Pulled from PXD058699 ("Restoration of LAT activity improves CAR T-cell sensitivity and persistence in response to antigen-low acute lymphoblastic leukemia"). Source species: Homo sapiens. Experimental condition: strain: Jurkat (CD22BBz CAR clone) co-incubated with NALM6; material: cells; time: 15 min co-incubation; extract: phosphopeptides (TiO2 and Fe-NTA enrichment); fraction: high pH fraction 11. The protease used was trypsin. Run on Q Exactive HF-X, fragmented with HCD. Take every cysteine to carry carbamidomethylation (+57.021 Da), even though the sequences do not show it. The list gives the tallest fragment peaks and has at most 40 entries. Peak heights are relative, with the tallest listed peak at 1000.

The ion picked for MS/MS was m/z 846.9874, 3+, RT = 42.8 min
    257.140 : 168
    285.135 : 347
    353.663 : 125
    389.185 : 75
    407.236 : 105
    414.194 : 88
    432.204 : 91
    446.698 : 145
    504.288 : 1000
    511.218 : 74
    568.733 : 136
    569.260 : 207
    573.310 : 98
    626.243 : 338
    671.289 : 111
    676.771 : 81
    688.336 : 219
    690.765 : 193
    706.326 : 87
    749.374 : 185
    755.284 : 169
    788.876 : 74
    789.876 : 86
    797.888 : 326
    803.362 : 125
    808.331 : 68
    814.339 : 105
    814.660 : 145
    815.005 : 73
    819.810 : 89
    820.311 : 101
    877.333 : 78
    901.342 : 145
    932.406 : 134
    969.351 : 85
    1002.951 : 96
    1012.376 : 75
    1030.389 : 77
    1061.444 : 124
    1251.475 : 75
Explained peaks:
407.236 → y3
504.288 → y4
671.289 → y5
901.342 → y7
1030.389 → y8
285.135 → b2
432.204 → b3
569.260 → b4
706.326 → b5
353.663 → b5++
389.185 → b6++
446.698 → b7++
511.218 → b8++
568.733 → b9++
1251.475 → b10
626.243 → b10++
690.765 → b11++
755.284 → b12++
819.810 → b13++
877.333 → b14++
573.310 → y5-H3PO4
688.336 → y6-H3PO4
803.362 → y7-H3PO4
932.406 → y8-H3PO4
1012.376 → y8-H2O
1061.444 → y9-H3PO4
414.194 → b3-H2O
969.351 → b16-H3PO4++
257.140 → a2
814.339 → precursor-H3PO4+++
820.311 → b13++ isotope
Potential peptides:
1. HFFHHADEDDEEEDDS(+79.97)PPER(+6.02) - 0.99
Elemental formula: C97[13C]6H138N29O45P | Calculated mass: 2537.9340 Da | Precursor mass error: +2.5 ppm | Cleavages seen: 16 of 19 | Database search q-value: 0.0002 | Protein: Inositol hexakisphosphate and diphosphoinositol-pentakisphosphate kinase 2 (PPIP5K2, O43314) | Protein's organism: Homo sapiens | Neutral mass: 2537.940 Da